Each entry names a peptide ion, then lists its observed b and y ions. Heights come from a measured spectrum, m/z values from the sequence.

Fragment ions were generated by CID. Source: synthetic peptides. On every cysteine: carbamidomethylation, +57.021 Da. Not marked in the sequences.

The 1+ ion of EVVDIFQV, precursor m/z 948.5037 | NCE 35
328.187 8 b3
393.213 23 y3
443.214 18 b4
506.297 4 y4
556.298 86 b5
621.324 7 y5
703.366 91 b6
720.393 20 y6
819.461 5 y7
831.425 100 b7

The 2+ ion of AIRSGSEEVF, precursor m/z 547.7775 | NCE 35
166.086 7 y1
185.128 6 b2
265.155 6 y2
286.661 26 b6++
341.230 6 b3
394.197 1 y3
415.704 17 b8++
428.262 2 b4
455.717 11 y8++
465.238 100 b9++
512.259 5 y9++
523.240 2 y4
667.293 2 y6
701.358 4 b7
754.325 3 y7
830.400 26 b8
910.427 29 y8
929.469 32 b9

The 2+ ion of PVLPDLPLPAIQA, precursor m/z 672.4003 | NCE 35
218.114 8 y2
310.213 8 b3
331.198 4 y3
407.265 1 b4
499.287 65 y5
522.292 5 b5
612.372 3 y6
635.376 50 b6
709.424 39 y7
732.429 2 b7
822.508 3 y8
845.513 100 b8
937.535 2 y9
942.566 2 b9
1013.603 32 b10
1034.588 15 y10
1126.687 53 b11

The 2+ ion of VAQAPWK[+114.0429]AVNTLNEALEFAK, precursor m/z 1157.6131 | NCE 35
365.218 9 y3
370.208 3 b4
467.261 1 b5
494.261 13 y4
607.345 12 y5
625.325 6 y11++
640.841 1 b11++
653.341 4 b6
678.382 14 y6
697.383 10 b12++
710.378 1 y13++
807.425 11 y7
818.926 1 b14++
831.446 10 y14++
854.444 1 b15++
895.478 28 b7
910.986 5 b16++
921.468 32 y8
924.486 7 y15++
966.516 16 b8
973.013 100 y16++
1008.531 93 y17++
1034.552 18 y9
1049.042 4 b18++
1065.584 39 b9
1072.560 12 y18++
1084.560 5 b19++
1108.079 6 y19++
1135.599 23 y10
1179.627 7 b10
1249.642 73 y11
1280.675 6 b11
1348.711 47 y12
1393.759 9 b12
1419.748 71 y13
1507.802 4 b13
1636.844 4 b14
1661.886 18 y14
1707.881 5 b15
1820.965 6 b16
1847.965 3 y15
1945.018 34 y16
1950.008 6 b17

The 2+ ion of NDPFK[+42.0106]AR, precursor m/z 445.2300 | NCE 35
175.119 1 y1
230.077 35 b2
246.156 7 y2
327.130 2 b3
330.695 100 y5++
388.208 8 y6++
416.262 4 y3
474.198 1 b4
563.330 4 y4
644.304 3 b5
660.383 94 y5
715.341 1 b6

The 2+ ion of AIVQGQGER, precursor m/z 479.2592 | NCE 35
175.119 3 y1
185.128 21 b2
284.197 17 b3
304.162 2 y2
337.664 5 y6++
361.183 13 y3
387.199 100 y7++
412.255 12 b4
443.741 3 y8++
469.277 5 b5
489.242 6 y4
546.263 54 y5
597.336 6 b6
654.357 1 b7
674.322 43 y6
773.390 38 y7
783.400 4 b8

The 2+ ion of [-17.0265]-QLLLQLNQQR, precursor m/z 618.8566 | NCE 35
175.119 1 y1
303.178 22 y2
338.207 31 b3
393.714 5 y6++
431.236 27 y3
450.257 59 y7++
451.292 67 b4
506.799 42 y8++
545.279 90 y4
579.350 59 b5
658.363 100 y5
692.434 78 b6
786.422 98 y6
806.477 9 b7
899.506 6 y7
934.536 20 b8
1062.594 10 b9

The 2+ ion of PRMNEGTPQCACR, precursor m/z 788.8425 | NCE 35
254.161 5 b2
335.150 2 y2
343.158 5 b6++
385.202 7 b3
406.187 6 y3
475.203 1 y8++
499.245 11 b4
506.237 4 b9++
566.217 11 y4
586.253 4 b10++
621.771 2 b11++
628.287 58 b5
685.309 4 b6
701.787 2 b12++
740.316 20 y12++
791.329 4 y6
892.376 7 y7
949.398 100 y8
1011.468 22 b9
1078.440 10 y9
1192.483 10 y10
1242.535 12 b11
1323.524 32 y11
1402.566 4 b12